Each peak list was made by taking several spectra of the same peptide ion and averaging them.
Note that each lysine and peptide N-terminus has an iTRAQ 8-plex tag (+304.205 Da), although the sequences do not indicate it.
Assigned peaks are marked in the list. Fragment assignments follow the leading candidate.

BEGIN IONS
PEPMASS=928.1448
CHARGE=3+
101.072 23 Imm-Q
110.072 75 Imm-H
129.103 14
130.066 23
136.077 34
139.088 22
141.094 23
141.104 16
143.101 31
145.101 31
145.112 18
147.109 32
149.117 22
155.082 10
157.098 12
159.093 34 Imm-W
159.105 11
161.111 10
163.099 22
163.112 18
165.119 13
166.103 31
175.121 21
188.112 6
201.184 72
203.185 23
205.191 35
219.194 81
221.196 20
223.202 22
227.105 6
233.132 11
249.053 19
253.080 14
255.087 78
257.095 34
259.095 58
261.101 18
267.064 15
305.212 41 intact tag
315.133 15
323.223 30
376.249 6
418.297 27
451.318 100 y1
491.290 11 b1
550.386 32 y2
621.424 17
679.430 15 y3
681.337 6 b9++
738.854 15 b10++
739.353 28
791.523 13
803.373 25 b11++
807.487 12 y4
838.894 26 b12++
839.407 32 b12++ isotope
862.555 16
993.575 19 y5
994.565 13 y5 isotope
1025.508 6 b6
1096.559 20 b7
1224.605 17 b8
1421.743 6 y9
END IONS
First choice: WGFSGWAQHDEAIWQEVK (very high)
Mods: only the fixed ones
Chemical formula: C116[13C]14H184N32[15N]2O34
Explained intensity: 33%
Backbone bonds with an ion: 13 of 17
Protein match: Ribosomal RNA large subunit methyltransferase K/L (rlmL, P75864)
Residues whose order the peaks leave open: G2-W6

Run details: Taxonomy: Escherichia coli. How were the ions fragmented? By HCD.